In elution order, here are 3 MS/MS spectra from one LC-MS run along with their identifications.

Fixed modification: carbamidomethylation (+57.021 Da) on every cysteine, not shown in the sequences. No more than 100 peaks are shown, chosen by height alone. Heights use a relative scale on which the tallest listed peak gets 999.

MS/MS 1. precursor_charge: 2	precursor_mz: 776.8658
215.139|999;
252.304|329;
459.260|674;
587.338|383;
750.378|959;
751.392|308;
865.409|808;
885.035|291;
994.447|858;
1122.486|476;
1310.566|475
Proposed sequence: ELSTQEDYQGLNR
P(correct): 0.90
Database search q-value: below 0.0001
Neutral mass: 1551.717 Da
Peak identities: 215.139 -> a2; 459.260 -> y4; 750.378 -> y6; 865.409 -> y7; 994.447 -> y8; 1122.486 -> y9; 1310.566 -> y11

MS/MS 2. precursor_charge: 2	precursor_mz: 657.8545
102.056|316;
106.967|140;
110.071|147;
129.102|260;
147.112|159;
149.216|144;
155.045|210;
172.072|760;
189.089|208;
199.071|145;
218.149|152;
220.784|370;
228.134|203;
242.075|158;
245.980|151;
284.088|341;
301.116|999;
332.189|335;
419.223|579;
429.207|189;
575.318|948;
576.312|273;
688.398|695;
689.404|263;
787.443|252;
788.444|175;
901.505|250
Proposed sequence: NGELNVIGVSNAK
P(correct): 0.99
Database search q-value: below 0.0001
Neutral mass: 1313.694 Da
Peak identities: 102.056 -> imm E; 129.102 -> y1-18; 147.112 -> y1; 155.045 -> b2-17; 172.072 -> b2; 218.149 -> y2; 228.134 -> internal LN; 284.088 -> b3-17; 301.116 -> b3; 332.189 -> y3; 419.223 -> y4; 575.318 -> y6; 688.398 -> y7; 689.404 -> y7 13C; 901.505 -> y9

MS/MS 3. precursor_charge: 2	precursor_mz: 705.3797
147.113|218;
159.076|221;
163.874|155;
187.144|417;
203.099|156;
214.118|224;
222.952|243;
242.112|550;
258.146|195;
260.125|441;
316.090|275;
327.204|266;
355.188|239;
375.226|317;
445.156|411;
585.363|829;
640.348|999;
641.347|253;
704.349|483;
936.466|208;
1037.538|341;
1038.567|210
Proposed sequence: TGTITTSYPIVEK
P(correct): 0.99
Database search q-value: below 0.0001
Neutral mass: 1408.745 Da
Peak identities: 147.113 -> y1; 159.076 -> b2; 242.112 -> b3-18; 258.146 -> y2-18; 260.125 -> b3; 375.226 -> y3; 585.363 -> y5; 1037.538 -> y9

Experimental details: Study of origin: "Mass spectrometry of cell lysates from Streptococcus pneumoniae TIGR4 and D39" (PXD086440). Organisms in this study: Streptococcus pneumoniae TIGR4 and Streptococcus pneumoniae D39. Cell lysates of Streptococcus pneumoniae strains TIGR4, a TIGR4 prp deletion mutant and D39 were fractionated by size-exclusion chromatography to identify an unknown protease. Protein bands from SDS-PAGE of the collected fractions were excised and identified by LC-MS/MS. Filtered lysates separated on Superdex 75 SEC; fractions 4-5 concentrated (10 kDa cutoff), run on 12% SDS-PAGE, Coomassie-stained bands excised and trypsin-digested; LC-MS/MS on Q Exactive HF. The proteins were cleaved with trypsin. Data were collected on Q Exactive HF.